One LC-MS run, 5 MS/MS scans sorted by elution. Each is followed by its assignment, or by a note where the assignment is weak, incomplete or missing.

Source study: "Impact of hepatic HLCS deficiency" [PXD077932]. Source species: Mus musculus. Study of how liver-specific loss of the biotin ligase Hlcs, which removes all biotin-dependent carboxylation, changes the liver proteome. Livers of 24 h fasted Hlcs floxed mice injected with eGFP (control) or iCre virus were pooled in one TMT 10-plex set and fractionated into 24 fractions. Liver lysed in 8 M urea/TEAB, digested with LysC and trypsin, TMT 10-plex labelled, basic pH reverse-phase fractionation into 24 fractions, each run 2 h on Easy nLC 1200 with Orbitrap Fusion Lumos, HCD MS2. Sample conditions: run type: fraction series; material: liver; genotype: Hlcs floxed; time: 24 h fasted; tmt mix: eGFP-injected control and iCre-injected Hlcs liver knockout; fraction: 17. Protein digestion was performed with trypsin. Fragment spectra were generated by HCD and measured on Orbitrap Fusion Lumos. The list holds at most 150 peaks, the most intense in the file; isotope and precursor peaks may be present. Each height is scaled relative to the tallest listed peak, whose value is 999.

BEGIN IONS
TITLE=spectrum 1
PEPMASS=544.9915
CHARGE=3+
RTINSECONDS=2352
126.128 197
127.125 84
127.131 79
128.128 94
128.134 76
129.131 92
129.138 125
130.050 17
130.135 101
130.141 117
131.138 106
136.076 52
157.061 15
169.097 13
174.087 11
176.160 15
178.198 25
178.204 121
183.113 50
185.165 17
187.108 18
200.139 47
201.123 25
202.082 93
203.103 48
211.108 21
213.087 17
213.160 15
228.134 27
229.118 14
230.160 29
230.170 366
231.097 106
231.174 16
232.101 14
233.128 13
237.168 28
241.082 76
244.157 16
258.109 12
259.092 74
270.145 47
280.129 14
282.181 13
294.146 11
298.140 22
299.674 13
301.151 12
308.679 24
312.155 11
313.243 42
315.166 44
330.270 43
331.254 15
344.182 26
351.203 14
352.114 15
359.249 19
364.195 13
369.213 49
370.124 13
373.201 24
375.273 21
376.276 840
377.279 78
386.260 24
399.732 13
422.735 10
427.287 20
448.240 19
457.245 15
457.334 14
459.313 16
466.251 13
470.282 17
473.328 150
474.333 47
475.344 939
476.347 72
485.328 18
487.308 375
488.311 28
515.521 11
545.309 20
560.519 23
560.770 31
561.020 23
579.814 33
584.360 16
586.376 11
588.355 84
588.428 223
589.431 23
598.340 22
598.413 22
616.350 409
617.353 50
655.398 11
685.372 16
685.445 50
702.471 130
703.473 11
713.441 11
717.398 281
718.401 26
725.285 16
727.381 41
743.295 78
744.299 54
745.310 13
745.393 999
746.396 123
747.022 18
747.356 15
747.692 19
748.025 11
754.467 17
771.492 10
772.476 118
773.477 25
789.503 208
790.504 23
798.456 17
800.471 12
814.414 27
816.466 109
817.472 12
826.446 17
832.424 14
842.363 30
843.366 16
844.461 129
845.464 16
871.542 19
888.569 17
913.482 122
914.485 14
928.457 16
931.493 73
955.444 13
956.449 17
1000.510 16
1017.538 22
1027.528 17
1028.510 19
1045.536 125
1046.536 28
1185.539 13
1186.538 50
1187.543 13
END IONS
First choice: K[TMT6plex]EEEVSNLVK[TMT6plex]
Confidence in the match: moderate, 65%
Also possible: [TMT6plex]-KEEEVSNLVK[TMT6plex] - very low, 30%
Taxon: Mus musculus
Interpreted peaks, assuming the first: 126.128 reporter ion, 127.125 reporter ion, 127.131 reporter ion, 128.128 reporter ion, 128.134 reporter ion, 129.131 reporter ion, 129.138 reporter ion, 130.135 reporter ion, 130.141 reporter ion, 131.138 reporter ion, 169.097 int. VS-H2O, 174.087 int. SN-CO, 185.165 int. LV-CO, 187.108 int. VS, 200.139 int. NL-CO, 201.123 int. EV-CO, 202.082 int. SN, 211.108 int. EV-H2O, 213.160 int. LV, 228.134 int. NL, 229.118 int. EV, 230.170 cleaved tag, 231.097 int. EE-CO, 231.174 cleaved tag 13C, 232.101 int. EE-CO 13C, 241.082 int. EE-H2O, 244.157 b(2)^2+, 259.092 int. EE, 299.674 b(3)-H2O^2+, 301.151 int. VSN, 308.679 b(3)^2+, 315.166 int. SNL, 330.270 a(1), 359.249 y(1)-NH3, 364.195 b(4)-H2O^2+, 373.201 b(4)^2+, 376.276 y(1), 377.279 y(1) 13C, 422.735 b(5)^2+, 457.245 b(6)-H2O^2+, 457.334 y(2)-H2O, 459.313 a(2), 466.251 b(6)^2+, 470.282 b(2)-NH3, 475.344 y(2), 476.347 y(2) 13C, 487.308 b(2), 488.311 b(2) 13C, 579.814 b(8)^2+, 588.355 a(3), 588.428 y(3), 589.431 y(3) 13C, 598.340 b(3)-H2O, 616.350 b(3), 617.353 b(3) 13C, 685.445 y(4)-NH3, 702.471 y(4), 703.473 y(4) 13C, 717.398 a(4), 718.401 a(4) 13C, 727.381 b(4)-H2O, 745.393 b(4), 746.396 b(4) 13C, 771.492 y(5)-H2O, 772.476 y(5)-NH3, 773.477 y(5)-NH3 13C, 789.503 y(5), 790.504 y(5) 13C, 816.466 a(5), 817.472 a(5) 13C, 826.446 b(5)-H2O, 844.461 b(5), 845.464 b(5) 13C, 871.542 y(6)-NH3, 888.569 y(6), 913.482 b(6)-H2O, 914.485 b(6)-H2O 13C, 931.493 b(6), 1017.538 a(7), 1027.528 b(7)-H2O, 1028.510 b(7)-NH3, 1045.536 b(7), 1046.536 b(7) 13C

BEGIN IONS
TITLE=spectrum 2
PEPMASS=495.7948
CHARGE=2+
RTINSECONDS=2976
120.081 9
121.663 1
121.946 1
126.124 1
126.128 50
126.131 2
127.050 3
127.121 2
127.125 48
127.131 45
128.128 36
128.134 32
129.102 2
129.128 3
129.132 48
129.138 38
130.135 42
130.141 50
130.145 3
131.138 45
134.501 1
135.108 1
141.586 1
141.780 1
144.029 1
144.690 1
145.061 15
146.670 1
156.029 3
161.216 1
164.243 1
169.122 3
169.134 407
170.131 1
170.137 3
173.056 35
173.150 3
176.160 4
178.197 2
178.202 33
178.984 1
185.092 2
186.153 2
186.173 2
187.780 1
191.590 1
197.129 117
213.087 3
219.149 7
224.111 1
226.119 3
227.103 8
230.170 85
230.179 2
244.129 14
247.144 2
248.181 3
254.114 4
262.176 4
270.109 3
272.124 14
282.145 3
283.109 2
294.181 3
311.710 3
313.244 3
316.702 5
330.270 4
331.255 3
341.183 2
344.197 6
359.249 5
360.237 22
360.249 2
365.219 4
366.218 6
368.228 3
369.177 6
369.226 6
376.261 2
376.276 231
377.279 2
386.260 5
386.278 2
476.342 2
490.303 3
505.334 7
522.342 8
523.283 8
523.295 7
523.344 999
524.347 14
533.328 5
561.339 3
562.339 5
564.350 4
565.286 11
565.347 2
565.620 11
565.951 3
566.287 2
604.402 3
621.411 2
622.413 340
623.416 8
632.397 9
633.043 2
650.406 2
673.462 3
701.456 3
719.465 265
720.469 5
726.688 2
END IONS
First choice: DGVPVFK[TMT6plex]
Confidence in the match: very high, 99%
Also possible: none
Mods: a TMT 6/10/11-plex tag on K7
Backbone bonds with an ion: 5 of 6
Taxon: Mus musculus
Interpreted peaks: 120.081 immonium F, 126.124 reporter ion, 126.128 reporter ion, 126.131 reporter ion, 127.121 reporter ion, 127.125 reporter ion, 127.131 reporter ion, 128.128 reporter ion, 128.134 reporter ion, 129.128 reporter ion, 129.132 reporter ion, 129.138 reporter ion, 130.135 reporter ion, 130.141 reporter ion, 130.145 reporter ion, 131.138 reporter ion, 145.061 a(2), 169.134 int. VP-CO, 170.137 int. VP-CO 13C, 173.056 b(2), 197.129 int. VP, 219.149 int. VF-CO, 230.170 cleaved tag, 244.129 a(3), 247.144 int. VF, 254.114 b(3)-H2O, 272.124 b(3), 341.183 a(4), 344.197 int. PVF, 359.249 y(1)-NH3, 360.237 y(4)^2+, 360.249 y(1)-NH3 13C, 369.177 b(4), 376.276 y(1), 377.279 y(1) 13C, 505.334 y(2)-H2O, 523.344 y(2), 524.347 y(2) 13C, 604.402 y(3)-H2O, 622.413 y(3), 623.416 y(3) 13C, 701.456 y(4)-H2O, 719.465 y(4), 720.469 y(4) 13C

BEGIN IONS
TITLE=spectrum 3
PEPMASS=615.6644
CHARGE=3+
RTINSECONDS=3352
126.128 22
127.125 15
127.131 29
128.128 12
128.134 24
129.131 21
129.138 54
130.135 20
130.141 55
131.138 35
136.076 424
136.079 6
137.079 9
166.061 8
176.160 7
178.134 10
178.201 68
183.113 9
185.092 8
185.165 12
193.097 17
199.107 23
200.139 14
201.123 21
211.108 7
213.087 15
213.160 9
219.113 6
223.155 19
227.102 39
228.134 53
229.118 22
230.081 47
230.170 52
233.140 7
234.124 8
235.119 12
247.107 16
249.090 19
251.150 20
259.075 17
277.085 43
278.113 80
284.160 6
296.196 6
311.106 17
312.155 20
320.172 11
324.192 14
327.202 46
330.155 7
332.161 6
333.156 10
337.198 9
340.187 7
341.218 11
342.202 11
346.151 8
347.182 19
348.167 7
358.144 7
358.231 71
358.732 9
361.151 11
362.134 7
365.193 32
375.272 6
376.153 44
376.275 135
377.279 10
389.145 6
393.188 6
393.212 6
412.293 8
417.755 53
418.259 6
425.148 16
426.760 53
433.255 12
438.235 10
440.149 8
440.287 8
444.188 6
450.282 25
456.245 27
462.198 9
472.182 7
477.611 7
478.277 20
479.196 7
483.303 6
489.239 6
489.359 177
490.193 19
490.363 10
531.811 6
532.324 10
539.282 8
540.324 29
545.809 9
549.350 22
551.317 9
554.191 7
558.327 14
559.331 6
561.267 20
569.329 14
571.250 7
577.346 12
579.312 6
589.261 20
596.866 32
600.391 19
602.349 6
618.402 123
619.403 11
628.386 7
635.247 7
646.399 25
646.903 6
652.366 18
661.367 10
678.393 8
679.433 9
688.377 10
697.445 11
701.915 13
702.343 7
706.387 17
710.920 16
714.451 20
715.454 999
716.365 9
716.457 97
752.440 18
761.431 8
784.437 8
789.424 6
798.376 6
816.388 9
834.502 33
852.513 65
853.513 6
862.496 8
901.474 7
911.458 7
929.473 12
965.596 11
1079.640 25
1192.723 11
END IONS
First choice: GGYM[Oxidation]EVINLHPEIK[TMT6plex]
Confidence in the match: very high, 99%
Also possible: none
Mods: oxidation on M4 and a TMT 6/10/11-plex tag on K14
Backbone bonds with an ion: 11 of 13
Taxon: Mus musculus
Interpreted peaks: 126.128 reporter ion, 127.125 reporter ion, 127.131 reporter ion, 128.128 reporter ion, 128.134 reporter ion, 129.131 reporter ion, 129.138 reporter ion, 130.135 reporter ion, 130.141 reporter ion, 131.138 reporter ion, 136.076 immonium Y, 137.079 immonium Y 13C, 185.165 int. VI-CO, 199.107 int. PE-CO, 200.139 int. IN-CO, 201.123 int. EV-CO, 211.108 int. EV-H2O, 213.160 int. VI, 223.155 int. LH-CO, 227.102 int. PE, 228.134 int. IN, 229.118 int. EV, 230.170 cleaved tag, 235.119 int. HP, 249.090 int. M[Oxidation]E-CO, 251.150 int. LH, 259.075 int. M[Oxidation]E-H2O, 277.085 int. M[Oxidation]E, 278.113 b(3), 311.106 int. YM[Oxidation], 324.192 int. EVI-H2O, 327.202 int. VIN, 340.187 int. PEI, 341.218 int. INL, 342.202 int. EVI, 358.144 int. M[Oxidation]EV-H2O, 358.231 y(4)^2+, 358.732 y(4)^2+ 13C, 361.151 b(4)-CH4SO, 365.193 int. NLH, 376.153 int. M[Oxidation]EV, 376.275 y(1), 377.279 y(1) 13C, 417.755 y(5)-H2O^2+, 418.259 y(5)-H2O^2+ 13C, 425.148 b(4), 426.760 y(5)^2+, 440.149 int. YM[Oxidation]E, 440.287 int. VINL, 456.245 int. EVIN, 478.277 int. INLH, 483.303 y(6)^2+, 489.239 int. M[Oxidation]EVI, 489.359 y(2), 490.193 b(5)-CH4SO, 490.363 y(2) 13C, 531.811 y(7)-NH3^2+, 540.324 y(7)^2+, 554.191 b(5), 589.261 b(6)-CH4SO, 596.866 y(8)^2+, 600.391 y(3)-H2O, 618.402 y(3), 619.403 y(3) 13C, 635.247 b(6)-H2O, 646.399 y(9)^2+, 646.903 y(9)^2+ 13C, 697.445 y(4)-H2O, 701.915 y(10)-H2O^2+, 702.343 b(7)-CH4SO, 710.920 y(10)^2+, 715.454 y(4), 716.457 y(4) 13C, 752.440 y(11)-CH4SO^2+, 784.437 y(11)^2+, 816.388 b(8)-CH4SO, 834.502 y(5)-H2O, 852.513 y(5), 853.513 y(5) 13C, 929.473 b(9)-CH4SO, 965.596 y(6), 1079.640 y(7), 1192.723 y(8)

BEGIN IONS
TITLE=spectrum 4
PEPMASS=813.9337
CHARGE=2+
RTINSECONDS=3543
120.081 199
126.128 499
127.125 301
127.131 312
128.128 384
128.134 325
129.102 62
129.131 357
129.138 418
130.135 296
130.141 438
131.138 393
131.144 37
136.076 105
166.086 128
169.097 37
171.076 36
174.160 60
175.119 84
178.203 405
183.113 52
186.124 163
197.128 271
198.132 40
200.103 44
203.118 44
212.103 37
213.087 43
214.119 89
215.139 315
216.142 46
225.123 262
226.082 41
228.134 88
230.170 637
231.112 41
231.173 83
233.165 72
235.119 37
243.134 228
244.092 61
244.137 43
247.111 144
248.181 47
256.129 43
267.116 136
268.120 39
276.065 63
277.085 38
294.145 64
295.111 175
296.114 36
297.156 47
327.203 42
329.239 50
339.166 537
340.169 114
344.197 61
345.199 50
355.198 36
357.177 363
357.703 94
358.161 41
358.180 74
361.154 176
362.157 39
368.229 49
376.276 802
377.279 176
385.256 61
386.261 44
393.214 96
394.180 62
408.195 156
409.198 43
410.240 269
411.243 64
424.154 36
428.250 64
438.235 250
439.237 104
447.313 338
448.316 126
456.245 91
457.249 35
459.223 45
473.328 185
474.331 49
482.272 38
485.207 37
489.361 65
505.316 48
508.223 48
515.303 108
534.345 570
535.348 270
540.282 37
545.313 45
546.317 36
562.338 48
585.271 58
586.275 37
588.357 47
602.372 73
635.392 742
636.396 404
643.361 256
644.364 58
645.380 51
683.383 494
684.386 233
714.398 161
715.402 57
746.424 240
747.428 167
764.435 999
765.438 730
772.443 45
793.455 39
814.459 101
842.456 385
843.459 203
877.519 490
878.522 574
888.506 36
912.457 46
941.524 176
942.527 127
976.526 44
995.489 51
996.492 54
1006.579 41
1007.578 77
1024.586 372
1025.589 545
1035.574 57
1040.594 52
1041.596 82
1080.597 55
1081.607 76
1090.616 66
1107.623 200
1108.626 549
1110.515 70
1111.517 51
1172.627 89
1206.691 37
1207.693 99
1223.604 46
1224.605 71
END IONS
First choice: ELNVM[Oxidation]FIETSAK[TMT6plex]
Confidence in the match: very high, 99%
Also possible: none
Mods: oxidation on M5 and a TMT 6/10/11-plex tag on K12
Backbone bonds with an ion: 10 of 11
Taxon: Mus musculus
Interpreted peaks: 120.081 immonium F, 126.128 reporter ion, 127.125 reporter ion, 127.131 reporter ion, 128.128 reporter ion, 128.134 reporter ion, 129.131 reporter ion, 129.138 reporter ion, 130.135 reporter ion, 130.141 reporter ion, 131.138 reporter ion, 131.144 reporter ion, 186.124 int. NV-CO, 214.119 int. NV, 215.139 a(2), 216.142 a(2) 13C, 225.123 b(2)-H2O, 228.134 int. LN, 230.170 cleaved tag, 231.173 cleaved tag 13C, 243.134 b(2), 244.137 b(2) 13C, 247.111 int. VM[Oxidation], 267.116 int. M[Oxidation]F-CO, 268.120 int. M[Oxidation]F-CO 13C, 295.111 int. M[Oxidation]F, 296.114 int. M[Oxidation]F 13C, 327.203 int. LNV, 339.166 b(3)-H2O, 340.169 b(3)-H2O 13C, 357.177 b(3), 358.180 b(3) 13C, 361.154 int. NVM[Oxidation], 362.157 int. NVM[Oxidation] 13C, 376.276 y(1), 377.279 y(1) 13C, 394.180 int. VM[Oxidation]F, 408.195 int. M[Oxidation]FI, 409.198 int. M[Oxidation]FI 13C, 428.250 a(4), 438.235 b(4)-H2O, 439.237 b(4)-H2O 13C, 447.313 y(2), 448.316 y(2) 13C, 456.245 b(4), 457.249 b(4) 13C, 508.223 int. NVM[Oxidation]F, 534.345 y(3), 535.348 y(3) 13C, 585.271 b(5)-H2O, 586.275 b(5)-H2O 13C, 635.392 y(4), 636.396 y(4) 13C, 746.424 y(5)-H2O, 747.428 y(5)-H2O 13C, 764.435 y(5), 765.438 y(5) 13C, 877.519 y(6), 1006.579 y(7)-H2O, 1024.586 y(7), 1107.623 y(8)-CH4SO, 1206.691 y(9)-CH4SO

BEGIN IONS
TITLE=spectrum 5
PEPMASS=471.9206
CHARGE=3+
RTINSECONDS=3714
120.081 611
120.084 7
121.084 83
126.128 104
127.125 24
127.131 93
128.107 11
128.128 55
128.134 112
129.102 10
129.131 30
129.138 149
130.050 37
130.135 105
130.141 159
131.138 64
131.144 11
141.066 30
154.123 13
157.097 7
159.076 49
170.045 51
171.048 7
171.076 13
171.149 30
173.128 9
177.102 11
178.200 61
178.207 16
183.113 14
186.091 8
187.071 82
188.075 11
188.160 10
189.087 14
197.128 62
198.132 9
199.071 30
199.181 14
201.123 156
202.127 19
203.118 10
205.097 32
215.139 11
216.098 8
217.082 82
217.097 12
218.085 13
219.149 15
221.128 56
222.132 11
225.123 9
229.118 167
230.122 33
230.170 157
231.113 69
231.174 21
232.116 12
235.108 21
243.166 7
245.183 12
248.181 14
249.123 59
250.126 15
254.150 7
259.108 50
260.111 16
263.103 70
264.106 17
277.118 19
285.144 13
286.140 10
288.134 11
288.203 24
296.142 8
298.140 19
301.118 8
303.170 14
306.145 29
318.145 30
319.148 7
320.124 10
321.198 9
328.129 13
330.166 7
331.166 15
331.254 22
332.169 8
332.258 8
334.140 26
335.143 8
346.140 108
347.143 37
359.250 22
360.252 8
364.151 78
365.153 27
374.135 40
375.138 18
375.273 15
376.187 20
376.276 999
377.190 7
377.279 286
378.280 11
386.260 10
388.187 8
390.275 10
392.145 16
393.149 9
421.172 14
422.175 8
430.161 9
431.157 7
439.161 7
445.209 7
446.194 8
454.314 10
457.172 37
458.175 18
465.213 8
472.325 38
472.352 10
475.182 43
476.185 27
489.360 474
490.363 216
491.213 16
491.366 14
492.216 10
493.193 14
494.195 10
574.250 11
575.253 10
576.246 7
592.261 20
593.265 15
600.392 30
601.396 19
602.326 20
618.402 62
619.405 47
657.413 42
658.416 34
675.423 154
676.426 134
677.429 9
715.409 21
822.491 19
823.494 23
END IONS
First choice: VEFDTFGELK[TMT6plex]
Confidence in the match: very high, 99%
Also possible: none
Mods: a TMT 6/10/11-plex tag on K10
Backbone bonds with an ion: 8 of 9
Taxon: Mus musculus
Interpreted peaks: 120.081 immonium F, 121.084 immonium F 13C, 126.128 reporter ion, 127.125 reporter ion, 127.131 reporter ion, 128.128 reporter ion, 128.134 reporter ion, 129.131 reporter ion, 129.138 reporter ion, 130.135 reporter ion, 130.141 reporter ion, 131.138 reporter ion, 131.144 reporter ion, 159.076 int. GE-CO, 177.102 int. FG-CO, 187.071 int. GE, 188.075 int. GE 13C, 189.087 int. DT-CO, 199.071 int. DT-H2O, 201.123 a(2), 202.127 a(2) 13C, 205.097 int. FG, 217.082 int. DT, 218.085 int. DT 13C, 221.128 int. TF-CO, 222.132 int. TF-CO 13C, 229.118 b(2), 230.122 b(2) 13C, 230.170 cleaved tag, 231.113 int. TF-H2O, 231.174 cleaved tag 13C, 232.116 int. TF-H2O 13C, 235.108 int. FD-CO, 245.183 y(2)^2+, 249.123 int. TF, 250.126 int. TF 13C, 259.108 int. EF-H2O, 260.111 int. EF-H2O 13C, 263.103 int. FD, 264.106 int. FD 13C, 277.118 int. EF, 288.134 int. TFG-H2O, 306.145 int. TFG, 334.140 int. FGE, 335.143 int. FGE 13C, 346.140 int. FDT-H2O, 347.143 int. FDT-H2O 13C, 359.250 y(1)-NH3, 360.252 y(1)-NH3 13C, 364.151 int. FDT, 365.153 int. FDT 13C, 374.135 int. EFD-H2O, 375.138 int. EFD-H2O 13C, 376.187 b(3), 376.276 y(1), 377.190 b(3) 13C, 377.279 y(1) 13C, 378.280 y(1) 13C2, 392.145 int. EFD, 421.172 int. DTFG, 422.175 int. DTFG 13C, 489.360 y(2), 490.363 y(2) 13C, 491.213 b(4), 491.366 y(2) 13C2, 492.216 b(4) 13C, 493.193 int. EFDT, 574.250 b(5)-H2O, 592.261 b(5), 593.265 b(5) 13C, 600.392 y(3)-H2O, 601.396 y(3)-H2O 13C, 618.402 y(3), 619.405 y(3) 13C, 657.413 y(4)-H2O, 658.416 y(4)-H2O 13C, 675.423 y(4), 676.426 y(4) 13C, 677.429 y(4) 13C2, 822.491 y(5)